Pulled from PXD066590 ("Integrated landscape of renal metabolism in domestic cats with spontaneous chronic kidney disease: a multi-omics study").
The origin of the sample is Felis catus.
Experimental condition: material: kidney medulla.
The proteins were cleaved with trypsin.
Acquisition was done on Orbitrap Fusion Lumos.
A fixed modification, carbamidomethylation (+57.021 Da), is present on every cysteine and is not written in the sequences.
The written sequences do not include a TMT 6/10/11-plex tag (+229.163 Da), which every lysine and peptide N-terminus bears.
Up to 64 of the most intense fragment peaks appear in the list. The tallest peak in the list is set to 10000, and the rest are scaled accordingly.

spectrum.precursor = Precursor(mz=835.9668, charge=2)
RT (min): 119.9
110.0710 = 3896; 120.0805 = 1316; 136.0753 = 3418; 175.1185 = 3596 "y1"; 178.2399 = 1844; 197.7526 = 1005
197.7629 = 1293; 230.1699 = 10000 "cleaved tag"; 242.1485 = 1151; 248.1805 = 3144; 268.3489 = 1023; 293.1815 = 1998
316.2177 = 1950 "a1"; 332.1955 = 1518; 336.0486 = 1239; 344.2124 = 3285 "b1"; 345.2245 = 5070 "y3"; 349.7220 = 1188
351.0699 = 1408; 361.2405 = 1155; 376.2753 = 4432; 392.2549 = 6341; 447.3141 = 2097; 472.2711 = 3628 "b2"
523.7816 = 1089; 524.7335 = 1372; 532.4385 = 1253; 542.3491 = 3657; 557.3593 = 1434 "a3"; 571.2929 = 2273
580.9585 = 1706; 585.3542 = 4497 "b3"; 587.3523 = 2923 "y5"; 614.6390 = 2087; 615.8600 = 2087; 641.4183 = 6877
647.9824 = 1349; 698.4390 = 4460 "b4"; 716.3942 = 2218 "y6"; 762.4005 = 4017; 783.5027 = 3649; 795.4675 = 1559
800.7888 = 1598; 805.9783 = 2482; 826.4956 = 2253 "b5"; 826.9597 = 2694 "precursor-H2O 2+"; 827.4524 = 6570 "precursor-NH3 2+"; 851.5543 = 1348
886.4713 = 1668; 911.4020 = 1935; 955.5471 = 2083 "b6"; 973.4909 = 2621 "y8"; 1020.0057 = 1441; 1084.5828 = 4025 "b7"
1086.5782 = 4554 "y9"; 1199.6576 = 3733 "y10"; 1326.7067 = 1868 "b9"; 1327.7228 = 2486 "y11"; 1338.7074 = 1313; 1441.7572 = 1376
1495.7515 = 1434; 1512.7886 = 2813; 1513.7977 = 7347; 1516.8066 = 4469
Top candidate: NQLLQEELEGLR [99%]
Mods: only the fixed ones
Share of listed intensity explained: 43%
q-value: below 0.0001
Source protein: Periplakin (PPL, A0ABI7WEE3)
Organism: Felis catus